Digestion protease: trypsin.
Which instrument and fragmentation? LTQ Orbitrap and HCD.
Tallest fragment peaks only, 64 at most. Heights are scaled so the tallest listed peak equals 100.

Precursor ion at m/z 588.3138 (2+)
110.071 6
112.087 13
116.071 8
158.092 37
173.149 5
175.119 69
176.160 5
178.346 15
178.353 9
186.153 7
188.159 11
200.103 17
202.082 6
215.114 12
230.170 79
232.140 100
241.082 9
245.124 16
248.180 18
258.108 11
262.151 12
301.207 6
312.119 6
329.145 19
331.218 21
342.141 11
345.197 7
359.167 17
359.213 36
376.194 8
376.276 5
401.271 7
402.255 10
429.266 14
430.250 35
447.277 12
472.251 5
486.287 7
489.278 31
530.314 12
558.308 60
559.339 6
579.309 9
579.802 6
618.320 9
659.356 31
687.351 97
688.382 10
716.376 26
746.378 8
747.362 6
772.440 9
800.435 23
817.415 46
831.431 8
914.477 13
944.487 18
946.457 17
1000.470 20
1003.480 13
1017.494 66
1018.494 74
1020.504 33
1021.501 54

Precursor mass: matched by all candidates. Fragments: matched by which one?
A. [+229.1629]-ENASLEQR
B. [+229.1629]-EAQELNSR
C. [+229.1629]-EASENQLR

B fits best.

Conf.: 99%
Assignments: 175.119 = y1, 262.151 = y2, 376.194 = y3, 489.278 = y4, 618.320 = y5, 746.378 = y6, 817.415 = y7, 359.213 = b1, 430.250 = b2, 558.308 = b3, 687.351 = b4, 800.435 = b5, 914.477 = b6, 158.092 = y1-NH3, 245.124 = y2-NH3, 359.167 = y3-NH3, 472.251 = y4-NH3, 331.218 = a1, 402.255 = a2, 530.314 = a3, 659.356 = a4, 772.440 = a5, 579.309 = p-H2O^2+, 579.802 = p-NH3^2+, 200.103 = internal AQ, 202.082 = internal NS, 258.108 = internal QE, 329.145 = internal AQE, 112.087 = imm R-NH3, 230.170 = whole tag